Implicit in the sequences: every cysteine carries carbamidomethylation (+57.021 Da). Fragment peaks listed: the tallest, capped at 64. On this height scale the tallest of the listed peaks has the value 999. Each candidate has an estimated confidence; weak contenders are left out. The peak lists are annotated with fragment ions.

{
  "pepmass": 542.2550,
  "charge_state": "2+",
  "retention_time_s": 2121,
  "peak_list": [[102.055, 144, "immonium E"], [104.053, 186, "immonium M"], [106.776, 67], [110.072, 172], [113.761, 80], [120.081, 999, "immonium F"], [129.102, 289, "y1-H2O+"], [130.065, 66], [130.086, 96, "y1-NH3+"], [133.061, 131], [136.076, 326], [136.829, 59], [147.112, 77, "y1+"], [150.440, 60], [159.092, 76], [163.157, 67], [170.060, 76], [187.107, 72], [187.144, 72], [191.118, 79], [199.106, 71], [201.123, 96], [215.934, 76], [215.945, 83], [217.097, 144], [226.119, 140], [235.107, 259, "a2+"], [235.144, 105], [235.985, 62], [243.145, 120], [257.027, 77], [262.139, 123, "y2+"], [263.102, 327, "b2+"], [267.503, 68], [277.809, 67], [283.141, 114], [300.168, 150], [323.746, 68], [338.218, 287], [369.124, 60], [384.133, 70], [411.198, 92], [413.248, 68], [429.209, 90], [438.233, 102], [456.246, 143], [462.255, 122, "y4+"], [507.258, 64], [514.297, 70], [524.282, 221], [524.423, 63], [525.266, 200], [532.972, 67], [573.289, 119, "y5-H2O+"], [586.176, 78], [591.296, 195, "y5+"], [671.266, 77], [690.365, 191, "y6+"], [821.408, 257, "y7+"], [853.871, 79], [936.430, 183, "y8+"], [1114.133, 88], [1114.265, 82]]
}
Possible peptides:
1) FDMVETVDK 99%
Modified residues: none
Chemical formula: C47H74N10O17S
Theoretical neutral mass: 1082.4954 Da
Intensity explained: 42%
Backbone bonds with an ion: 7 of 8
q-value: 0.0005
Source protein: DUF4333 domain-containing protein (Rv3033, I6YAY5)
Protein's organism: Mycobacterium tuberculosis
Measured neutral mass: 1082.495 Da

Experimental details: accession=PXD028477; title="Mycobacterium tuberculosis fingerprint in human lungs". Organisms in this study: Homo sapiens and Mycobacterium tuberculosis H37Rv. Proof-of-concept study testing whether pulmonary tuberculosis can be diagnosed from exhaled breath condensate (EBC) by detecting Mycobacterium tuberculosis lipids, lipoarabinomannan and proteins. Label-free proteomics compared individual EBCs from smear-positive adult TB patients and culture- or smear-positive children with healthy adults, healthy children and adults with bacterial pneumonia, and followed some children during anti-TB treatment. Recorded for this sample: material: exhaled breath condensate; extract: total protein, trypsin digest. For digestion, trypsin was used. Instrument used: Q Exactive HF-X.